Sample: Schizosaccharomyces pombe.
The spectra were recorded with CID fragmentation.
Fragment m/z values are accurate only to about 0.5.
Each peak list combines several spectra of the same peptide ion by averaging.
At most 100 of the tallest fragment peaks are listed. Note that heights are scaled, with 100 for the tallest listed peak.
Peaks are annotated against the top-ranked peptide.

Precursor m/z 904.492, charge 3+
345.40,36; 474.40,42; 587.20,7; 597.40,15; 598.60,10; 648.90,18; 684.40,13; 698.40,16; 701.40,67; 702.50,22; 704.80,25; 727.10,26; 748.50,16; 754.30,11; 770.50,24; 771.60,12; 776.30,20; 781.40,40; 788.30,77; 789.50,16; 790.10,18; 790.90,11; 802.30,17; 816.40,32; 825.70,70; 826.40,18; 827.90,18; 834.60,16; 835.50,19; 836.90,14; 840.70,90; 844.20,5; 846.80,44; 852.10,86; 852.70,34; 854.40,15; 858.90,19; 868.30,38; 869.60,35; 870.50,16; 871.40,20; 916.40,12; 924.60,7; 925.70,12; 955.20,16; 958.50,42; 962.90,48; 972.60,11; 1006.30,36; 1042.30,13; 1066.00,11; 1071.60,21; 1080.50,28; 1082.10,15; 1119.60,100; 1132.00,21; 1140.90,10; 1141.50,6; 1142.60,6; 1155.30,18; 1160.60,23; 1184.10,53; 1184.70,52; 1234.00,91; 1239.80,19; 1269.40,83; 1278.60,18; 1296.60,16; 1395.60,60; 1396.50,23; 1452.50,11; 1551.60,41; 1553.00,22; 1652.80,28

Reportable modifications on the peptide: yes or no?
No, none to report.

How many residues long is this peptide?
It contains 27 residues.

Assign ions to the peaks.
345.40 [y(3)]; 474.40 [y(4)]; 587.20 [y(5)]; 701.40 [y(6)]; 788.30 [y(7)]; 958.50 [y(9)]; 1160.60 [y(11)]; 816.40 [y(16)++]; 1080.50 [b(11)]; 1296.60 [b(13)]; 648.90 [b(13)++]; 1395.60 [b(14)]; 698.40 [b(14)++]; 1452.50 [b(15)]; 727.10 [b(15)++]; 1551.60 [b(16)]; 776.30 [b(16)++]; 1652.80 [b(17)]; 962.90 [b(20)++]; 1006.30 [b(21)++]; 1119.60 [b(23)++]; 1184.10 [b(24)++]; 1234.00 [b(25)++]; 1269.40 [b(26)++]; 1142.60 [y(11)-H2O]; 868.30 [b(18)-H2O++]; 1278.60 [y(25)++ or b(13)-H2O]; 702.50 [y(6) iso1]; 1396.50 [b(14) iso1]

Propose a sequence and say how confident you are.
GVPPGAILEFVSEVGVTTAVSNIEVAR
How sure: near certain

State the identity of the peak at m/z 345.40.
Peak m/z 345.40 -> y(3): the last 3 residues (VAR), charge 1+.

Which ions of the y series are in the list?
y3, y4, y5, y6, y7, y9, y11 and y16.

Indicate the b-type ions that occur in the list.
b11, b13, b14, b15, b16, b17, b20, b21, b23, b24, b25 and b26.

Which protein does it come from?
Probable glutamine--tRNA ligase (qrs1, Q9Y7Y8), residues 535 to 561.